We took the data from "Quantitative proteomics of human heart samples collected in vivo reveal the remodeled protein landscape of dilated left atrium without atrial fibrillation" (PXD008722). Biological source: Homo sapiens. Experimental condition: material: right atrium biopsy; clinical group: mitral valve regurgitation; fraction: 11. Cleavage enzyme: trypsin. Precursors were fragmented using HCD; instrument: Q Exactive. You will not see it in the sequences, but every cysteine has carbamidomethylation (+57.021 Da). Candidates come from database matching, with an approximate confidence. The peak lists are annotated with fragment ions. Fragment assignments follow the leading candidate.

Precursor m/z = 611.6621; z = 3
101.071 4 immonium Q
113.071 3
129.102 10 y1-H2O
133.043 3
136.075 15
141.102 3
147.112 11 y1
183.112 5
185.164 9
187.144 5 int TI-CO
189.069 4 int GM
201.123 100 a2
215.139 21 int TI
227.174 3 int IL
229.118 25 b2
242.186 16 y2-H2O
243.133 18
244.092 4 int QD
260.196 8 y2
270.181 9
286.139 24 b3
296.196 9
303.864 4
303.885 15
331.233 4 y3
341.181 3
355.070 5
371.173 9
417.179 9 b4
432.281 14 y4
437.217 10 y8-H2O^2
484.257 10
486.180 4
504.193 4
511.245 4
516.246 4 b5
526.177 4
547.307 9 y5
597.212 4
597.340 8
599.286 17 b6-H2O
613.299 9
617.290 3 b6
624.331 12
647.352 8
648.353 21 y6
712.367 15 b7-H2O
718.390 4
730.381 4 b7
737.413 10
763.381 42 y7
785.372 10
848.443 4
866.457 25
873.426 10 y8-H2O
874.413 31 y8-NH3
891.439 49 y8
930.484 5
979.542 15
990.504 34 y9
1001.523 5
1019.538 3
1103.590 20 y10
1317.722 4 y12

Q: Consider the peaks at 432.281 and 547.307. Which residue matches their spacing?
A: The residue mass of aspartate (D) is 115.027, which matches the gap of 115.026.

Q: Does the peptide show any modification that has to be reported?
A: No.

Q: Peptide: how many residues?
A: Length: 17 residues.

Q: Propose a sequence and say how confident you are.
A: DLGMVTILVQDTDTALK
How sure: very strong, 99%

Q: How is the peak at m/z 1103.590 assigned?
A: The m/z 1103.590 peak is y10, meaning the last 10 residues (LVQDTDTALK), charge 1+.

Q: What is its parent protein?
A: Bifunctional epoxide hydrolase 2 (EPHX2, P34913), residues 195 to 211.